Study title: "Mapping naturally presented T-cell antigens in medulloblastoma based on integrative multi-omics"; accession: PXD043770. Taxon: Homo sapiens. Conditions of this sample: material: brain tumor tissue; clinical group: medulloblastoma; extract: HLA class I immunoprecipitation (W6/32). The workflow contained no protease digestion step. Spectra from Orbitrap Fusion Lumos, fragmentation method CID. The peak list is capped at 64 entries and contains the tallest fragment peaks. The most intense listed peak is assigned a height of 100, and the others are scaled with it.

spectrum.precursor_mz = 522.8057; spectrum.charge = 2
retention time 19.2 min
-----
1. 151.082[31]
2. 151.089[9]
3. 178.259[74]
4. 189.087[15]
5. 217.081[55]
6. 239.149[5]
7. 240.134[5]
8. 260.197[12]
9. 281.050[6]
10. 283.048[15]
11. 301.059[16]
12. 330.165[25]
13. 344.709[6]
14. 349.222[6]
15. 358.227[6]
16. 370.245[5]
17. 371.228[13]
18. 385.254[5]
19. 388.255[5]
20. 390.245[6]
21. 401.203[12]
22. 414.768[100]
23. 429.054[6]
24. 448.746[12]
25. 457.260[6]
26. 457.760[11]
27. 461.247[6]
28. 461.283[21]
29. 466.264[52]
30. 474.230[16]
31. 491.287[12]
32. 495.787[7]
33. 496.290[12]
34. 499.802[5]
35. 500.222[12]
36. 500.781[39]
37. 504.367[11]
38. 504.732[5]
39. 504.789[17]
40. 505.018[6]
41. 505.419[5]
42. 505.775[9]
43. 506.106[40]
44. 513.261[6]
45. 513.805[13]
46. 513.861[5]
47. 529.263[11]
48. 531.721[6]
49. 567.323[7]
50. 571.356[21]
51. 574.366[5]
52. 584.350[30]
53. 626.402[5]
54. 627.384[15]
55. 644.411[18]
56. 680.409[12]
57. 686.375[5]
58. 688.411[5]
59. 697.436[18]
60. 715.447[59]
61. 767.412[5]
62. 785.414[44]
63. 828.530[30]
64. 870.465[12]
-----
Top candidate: SEIAQKQKL
Conf.: 0.99
Modified residues: none; Calculated monoisotopic mass: 1043.5975 Da; Error: -0.6 ppm; Matched intensity: 43%; Backbone bonds with an ion: 7 of 8; Organism: Homo sapiens; Observed mass: 1043.597 Da; Residues the ladder does not order: S1-E2
Peak identities: 260.197 = y2 | 388.255 = y3 | 644.411 = y5 | 715.447 = y6 | 358.227 = y6²⁺ | 828.530 = y7 | 414.768 = y7²⁺ | 217.081 = b2 | 330.165 = b3 | 401.203 = b4 | 529.263 = b5 | 785.414 = b7 | 457.260 = b8²⁺ | 370.245 = y3-H2O | 371.228 = y3-NH3 | 627.384 = y5-NH3 | 767.412 = b7-H2O | 448.746 = b8-NH3²⁺ | 189.087 = a2 | 513.805 = prec-H2O²⁺ | 385.254 = int KQK